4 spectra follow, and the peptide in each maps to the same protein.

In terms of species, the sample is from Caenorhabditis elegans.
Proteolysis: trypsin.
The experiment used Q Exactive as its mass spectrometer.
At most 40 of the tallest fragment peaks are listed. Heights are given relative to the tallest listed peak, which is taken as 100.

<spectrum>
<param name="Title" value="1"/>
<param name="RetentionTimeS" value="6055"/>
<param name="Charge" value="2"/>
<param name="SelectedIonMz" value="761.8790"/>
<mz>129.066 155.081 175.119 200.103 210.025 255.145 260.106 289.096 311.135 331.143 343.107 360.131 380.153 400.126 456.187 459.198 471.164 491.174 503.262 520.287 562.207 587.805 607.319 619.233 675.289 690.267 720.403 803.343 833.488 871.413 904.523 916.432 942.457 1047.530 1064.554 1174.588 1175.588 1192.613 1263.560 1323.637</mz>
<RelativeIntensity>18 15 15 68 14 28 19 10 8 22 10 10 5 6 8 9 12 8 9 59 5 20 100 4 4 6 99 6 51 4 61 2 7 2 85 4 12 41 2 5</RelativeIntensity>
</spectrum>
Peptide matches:
* GAAMQC(cam)AILSPTFR (0.99)
Explained peaks: 175.119 -> y1, 520.287 -> y4, 607.319 -> y5, 720.403 -> y6, 833.488 -> y7, 904.523 -> y8, 1064.554 -> y9, 1192.613 -> y10, 129.066 -> b2, 200.103 -> b3, 331.143 -> b4, 459.198 -> b5, 619.233 -> b6, 690.267 -> b7, 916.432 -> b9, 503.262 -> y4-NH3, 1047.530 -> y9-NH3, 1175.588 -> y10-NH3, 587.805 -> y10-H2O++, 260.106 -> MQ internal, 289.096 -> QC(cam) internal, 360.131 -> QC(cam)A internal, 491.174 -> AMQC(cam) internal

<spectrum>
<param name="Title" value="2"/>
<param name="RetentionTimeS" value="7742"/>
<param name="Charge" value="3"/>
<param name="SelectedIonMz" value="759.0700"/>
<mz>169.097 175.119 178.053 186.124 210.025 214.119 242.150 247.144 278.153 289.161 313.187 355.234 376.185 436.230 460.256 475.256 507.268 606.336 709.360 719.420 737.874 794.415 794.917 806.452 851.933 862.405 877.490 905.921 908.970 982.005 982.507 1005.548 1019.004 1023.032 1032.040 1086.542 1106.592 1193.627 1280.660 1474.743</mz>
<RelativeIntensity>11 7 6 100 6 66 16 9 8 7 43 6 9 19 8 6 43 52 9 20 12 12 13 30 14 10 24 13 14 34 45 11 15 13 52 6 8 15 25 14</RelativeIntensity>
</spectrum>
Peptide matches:
* NVVFLDIGHSSTQASLVAFNR (0.99)
Explained peaks: 175.119 -> y1, 289.161 -> y2, 436.230 -> y3, 507.268 -> y4, 606.336 -> y5, 719.420 -> y6, 806.452 -> y7, 877.490 -> y8, 1005.548 -> y9, 1106.592 -> y10, 1193.627 -> y11, 1280.660 -> y12, 709.360 -> y13++, 1474.743 -> y14, 737.874 -> y14++, 794.415 -> y15++, 851.933 -> y16++, 982.005 -> y18++, 214.119 -> b2, 313.187 -> b3, 460.256 -> b4, 1023.032 -> y19-NH3++, 186.124 -> a2, 247.144 -> VF internal, 376.185 -> FLD internal, 475.256 -> VFLD internal, 794.917 -> y15++ isotope, 982.507 -> y18++ isotope

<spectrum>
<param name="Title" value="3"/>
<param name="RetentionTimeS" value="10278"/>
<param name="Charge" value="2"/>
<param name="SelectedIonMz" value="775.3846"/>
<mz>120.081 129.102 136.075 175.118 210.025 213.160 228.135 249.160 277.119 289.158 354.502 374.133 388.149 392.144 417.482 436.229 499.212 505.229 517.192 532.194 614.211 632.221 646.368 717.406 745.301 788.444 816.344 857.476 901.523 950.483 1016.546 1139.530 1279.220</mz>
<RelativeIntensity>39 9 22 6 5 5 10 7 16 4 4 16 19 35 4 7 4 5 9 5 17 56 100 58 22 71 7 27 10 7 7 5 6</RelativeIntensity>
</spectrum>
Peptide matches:
* QEFEDLAAPIFNR (0.99)
Explained peaks: 175.118 -> y1, 289.158 -> y2, 436.229 -> y3, 646.368 -> y5, 717.406 -> y6, 788.444 -> y7, 901.523 -> y8, 1016.546 -> y9, 388.149 -> b3-NH3, 517.192 -> b4-NH3, 632.221 -> b5-NH3, 745.301 -> b6-NH3, 816.344 -> b7-NH3, 277.119 -> EF internal, 374.133 -> FED-H2O internal, 392.144 -> FED internal, 505.229 -> FEDL internal, 120.081 -> imm(F)

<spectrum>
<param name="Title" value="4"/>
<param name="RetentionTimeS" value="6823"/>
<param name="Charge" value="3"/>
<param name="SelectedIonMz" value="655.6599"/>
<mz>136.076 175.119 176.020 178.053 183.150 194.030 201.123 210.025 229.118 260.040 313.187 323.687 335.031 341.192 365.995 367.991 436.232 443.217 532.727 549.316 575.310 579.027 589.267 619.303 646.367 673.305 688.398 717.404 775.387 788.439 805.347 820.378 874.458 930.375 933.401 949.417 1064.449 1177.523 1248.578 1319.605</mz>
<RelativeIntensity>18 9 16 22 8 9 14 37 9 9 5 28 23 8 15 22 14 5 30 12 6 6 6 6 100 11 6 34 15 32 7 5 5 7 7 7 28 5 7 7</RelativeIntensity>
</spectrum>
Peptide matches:
* MQRQEFEDLAAPIFNR (0.99)
Explained peaks: 175.119 -> y1, 436.232 -> y3, 549.316 -> y4, 646.367 -> y5, 323.687 -> y5++, 717.404 -> y6, 788.439 -> y7, 775.387 -> y13++, 673.305 -> b5, 820.378 -> b6, 949.417 -> b7, 1064.449 -> b8, 532.727 -> b8++, 1177.523 -> b9, 589.267 -> b9++, 1248.578 -> b10, 1319.605 -> b11, 201.123 -> DL-CO internal, 229.118 -> DL internal

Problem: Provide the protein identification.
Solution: Heat shock protein 110 (hsp-110, Q05036).

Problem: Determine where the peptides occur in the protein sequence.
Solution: NVVFLDIGHSSTQASLVAFNR (199-219), MQRQEFEDLAAPIFNR (303-318), QEFEDLAAPIFNR (306-318), GAAMQCAILSPTFR (378-391).

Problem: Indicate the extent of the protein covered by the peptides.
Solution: 51 of its 776 residues (7%).